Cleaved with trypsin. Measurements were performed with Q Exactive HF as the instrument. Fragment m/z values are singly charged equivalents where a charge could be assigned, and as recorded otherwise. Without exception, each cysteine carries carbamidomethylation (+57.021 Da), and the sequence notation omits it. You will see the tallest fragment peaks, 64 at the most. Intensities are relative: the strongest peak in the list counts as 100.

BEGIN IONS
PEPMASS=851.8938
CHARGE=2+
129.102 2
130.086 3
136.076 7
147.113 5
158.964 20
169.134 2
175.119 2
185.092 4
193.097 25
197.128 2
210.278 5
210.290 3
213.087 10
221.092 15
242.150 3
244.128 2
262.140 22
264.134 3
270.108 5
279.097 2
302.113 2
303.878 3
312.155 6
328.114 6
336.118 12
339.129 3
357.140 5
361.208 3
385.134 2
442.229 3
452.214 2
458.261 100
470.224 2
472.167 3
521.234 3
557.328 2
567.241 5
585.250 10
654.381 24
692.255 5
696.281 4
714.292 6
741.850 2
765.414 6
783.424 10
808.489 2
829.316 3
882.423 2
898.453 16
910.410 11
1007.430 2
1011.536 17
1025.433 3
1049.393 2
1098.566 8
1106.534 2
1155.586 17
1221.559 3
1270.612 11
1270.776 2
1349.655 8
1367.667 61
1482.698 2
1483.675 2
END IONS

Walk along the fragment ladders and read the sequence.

The neutral mass is 1701.773 Da for the 2+ precursor at m/z 851.8938.

y ladder from the C-terminus, baseline water + proton = 19.018:
y1 147.113: +128.095 = K
y2 262.140: +115.027 = D
y3 361.208: +99.068 = V
y4 458.261: +97.053 = P
y5 557.328: +99.067 = V
y6 654.381: +97.053 = P
y7 783.424: +129.043 = E
y8 898.453: +115.029 = D
y9 1011.536: +113.083 = L/I
y10 1098.566: +87.030 = S
y11 1155.586: +57.020 = G
y12 1270.612: +115.026 = D
y13 1367.667: +97.055 = P
y14 1482.698: +115.031 = D
From the final y ion to the full peptide (MH+): 220.08 = maybe G + Y; order not shown

With a proton (1.007) as the starting point, the b ladder from the N-terminus reads:
b2 221.092: +220.085 = maybe G + Y; order not shown
b3 336.118: +115.026 = D
b 692.255: +356.137 = residues left unassigned

Result: <220.085>DPDGSLDEPVPVDK, incomplete where a mass is shown. L stands for leucine or isoleucine, which have the same mass.

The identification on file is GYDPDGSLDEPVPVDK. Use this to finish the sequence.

Gap 220.085 -> GY (220.085)
Whole peptide: calculated 1701.773 Da, measured 1701.773.

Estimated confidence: 0.99
Identified fragments: 147.113 y1; 262.140 y2; 361.208 y3; 458.261 y4; 557.328 y5; 654.381 y6; 783.424 y7; 898.453 y8; 1011.536 y9; 1098.566 y10; 1155.586 y11; 1270.612 y12; 1367.667 y13; 1482.698 y14; 741.850 y14 2+; 221.092 b2; 336.118 b3; 692.255 b7; 129.102 y1-H2O; 130.086 y1-NH3; 244.128 y2-H2O; 765.414 y7-H2O; 1349.655 y13-H2O; 193.097 a2; 169.134 int PV-CO; 185.092 int DP-CO; 197.128 int PV; 213.087 int DP; 270.108 int PDG; 279.097 int YD; 312.155 int PVD; 328.114 int DPD; 357.140 int PDGS; 385.134 int DPDG; 470.224 int PDGSL; 585.250 int PDGSLD; 136.076 immonium Y